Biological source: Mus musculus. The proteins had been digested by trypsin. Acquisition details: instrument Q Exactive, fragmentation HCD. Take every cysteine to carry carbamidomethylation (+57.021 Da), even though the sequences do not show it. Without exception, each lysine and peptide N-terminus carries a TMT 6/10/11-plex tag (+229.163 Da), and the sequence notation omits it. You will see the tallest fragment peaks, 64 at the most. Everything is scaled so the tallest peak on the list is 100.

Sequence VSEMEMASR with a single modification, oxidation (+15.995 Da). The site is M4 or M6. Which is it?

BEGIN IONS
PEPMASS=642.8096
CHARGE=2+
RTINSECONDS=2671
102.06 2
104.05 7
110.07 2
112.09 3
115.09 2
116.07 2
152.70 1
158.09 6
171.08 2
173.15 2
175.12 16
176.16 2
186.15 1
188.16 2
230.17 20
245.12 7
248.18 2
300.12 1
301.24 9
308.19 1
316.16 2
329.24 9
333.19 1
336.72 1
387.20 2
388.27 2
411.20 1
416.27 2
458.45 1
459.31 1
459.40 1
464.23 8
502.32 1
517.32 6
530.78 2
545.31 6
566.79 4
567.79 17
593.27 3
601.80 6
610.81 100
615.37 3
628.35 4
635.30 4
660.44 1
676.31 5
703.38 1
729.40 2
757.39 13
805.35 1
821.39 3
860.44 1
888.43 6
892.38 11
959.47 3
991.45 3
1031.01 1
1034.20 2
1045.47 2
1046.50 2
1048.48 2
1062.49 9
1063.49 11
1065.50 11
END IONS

Assigned site M4: VSEM(ox)EMASR. ion(s): y4 at 464.23, y5 at 593.27 and b5 at 821.39 | fits: M4 | does not fit: M6.

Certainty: secure
Interpreted peaks: 175.12 -> y1 | 333.19 -> y3 | 464.23 -> y4 | 593.27 -> y5 | 329.24 -> b1 | 416.27 -> b2 | 545.31 -> b3 | 821.39 -> b5 | 158.09 -> y1-NH3 | 245.12 -> y2-NH3 | 316.16 -> y3-NH3 | 676.31 -> y6-CH4SO | 805.35 -> y7-CH4SO | 892.38 -> y8-CH4SO | 628.35 -> b4-CH4SO | 757.39 -> b5-CH4SO | 888.43 -> b6-CH4SO | 959.47 -> b7-CH4SO | 1046.50 -> b8-CH4SO | 301.24 -> a1 | 388.27 -> a2 | 517.32 -> a3 | 610.81 -> prec-CH4SO^2+ | 102.06 -> imm(E) | 104.05 -> imm(M) | 112.09 -> imm(R-NH3) | 230.17 -> tag ion